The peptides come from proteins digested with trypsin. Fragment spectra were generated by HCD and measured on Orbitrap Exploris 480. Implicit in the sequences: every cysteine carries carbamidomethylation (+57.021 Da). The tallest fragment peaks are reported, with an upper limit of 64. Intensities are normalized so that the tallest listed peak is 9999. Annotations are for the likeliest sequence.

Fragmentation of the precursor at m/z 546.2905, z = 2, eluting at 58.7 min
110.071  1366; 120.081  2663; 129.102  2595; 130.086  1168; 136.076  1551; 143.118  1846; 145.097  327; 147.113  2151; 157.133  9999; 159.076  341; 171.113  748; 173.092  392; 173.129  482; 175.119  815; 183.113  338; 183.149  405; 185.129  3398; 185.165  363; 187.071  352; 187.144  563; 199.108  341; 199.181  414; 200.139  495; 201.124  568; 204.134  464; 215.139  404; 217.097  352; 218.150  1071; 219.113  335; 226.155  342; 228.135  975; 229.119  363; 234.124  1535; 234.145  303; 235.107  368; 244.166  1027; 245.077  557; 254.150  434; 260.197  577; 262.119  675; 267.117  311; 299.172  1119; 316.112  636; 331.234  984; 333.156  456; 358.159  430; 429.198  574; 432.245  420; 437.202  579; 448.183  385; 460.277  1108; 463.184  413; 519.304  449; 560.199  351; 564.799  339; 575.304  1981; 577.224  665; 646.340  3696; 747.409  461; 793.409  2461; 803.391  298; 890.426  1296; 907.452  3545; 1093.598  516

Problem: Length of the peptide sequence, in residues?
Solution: Length: 10 residues.

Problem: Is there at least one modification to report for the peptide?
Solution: None.

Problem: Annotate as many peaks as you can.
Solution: immonium F (120.08), y1-18 (129.10), y1-17 (130.09), y1 (147.11), a2 (157.13), int AD-28 (159.08), b2 (185.13), int AD (187.07), y2-18 (200.14), y2-17 (201.12), y2 (218.15), int FA (219.11), int LN (228.14), int NF-28 (234.12), int DE (245.08), int NF (262.12), b3 (299.17), int ADE (316.11), y3 (331.23), int NFA (333.16), int DEL (358.16), int ADEL (429.20), int NFAD (448.18), y4 (460.28), int FADE (463.18), y5 (575.30), y6 (646.34), y7 (793.41), y8-17 (890.43), y8 (907.45)

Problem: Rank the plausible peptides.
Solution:
#1 ALNFADELAK, almost certain, 99%